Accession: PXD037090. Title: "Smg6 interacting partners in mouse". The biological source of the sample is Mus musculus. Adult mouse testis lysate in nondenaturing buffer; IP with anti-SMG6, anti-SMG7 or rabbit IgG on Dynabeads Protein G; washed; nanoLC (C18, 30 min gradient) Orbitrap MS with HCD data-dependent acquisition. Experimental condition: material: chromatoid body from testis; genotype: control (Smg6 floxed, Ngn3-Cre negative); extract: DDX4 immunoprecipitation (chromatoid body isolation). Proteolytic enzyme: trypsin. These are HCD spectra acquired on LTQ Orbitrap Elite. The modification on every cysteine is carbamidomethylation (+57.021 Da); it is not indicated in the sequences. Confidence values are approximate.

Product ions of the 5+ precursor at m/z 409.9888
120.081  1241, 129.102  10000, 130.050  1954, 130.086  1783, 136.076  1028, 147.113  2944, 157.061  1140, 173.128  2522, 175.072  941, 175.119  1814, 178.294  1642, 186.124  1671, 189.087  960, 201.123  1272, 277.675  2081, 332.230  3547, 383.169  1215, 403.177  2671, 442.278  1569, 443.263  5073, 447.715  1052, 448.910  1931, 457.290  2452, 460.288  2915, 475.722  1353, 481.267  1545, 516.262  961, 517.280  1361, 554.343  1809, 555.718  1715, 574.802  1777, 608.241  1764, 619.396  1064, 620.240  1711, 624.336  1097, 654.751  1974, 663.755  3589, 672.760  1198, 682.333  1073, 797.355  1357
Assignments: immonium F 120.081, y1-H2O 129.102, b1 130.050, y1-NH3 130.086, y1 147.113, y3 332.230, y4-H2O 442.278, y4-NH3 443.263, y4 460.288, b8-H2O++ 555.718, b9-H2O++ 620.240
Peptide call: [Acetyl]-SEFKCHHCEESLQGKK (strong, 90%)
Elemental formula: C85H132N26O29S2; Theoretical neutral mass: 2044.9095 Da; Explained intensity: 43%; Bond coverage: 4 of 15; Order taken from the database: E2-L12, G14-K15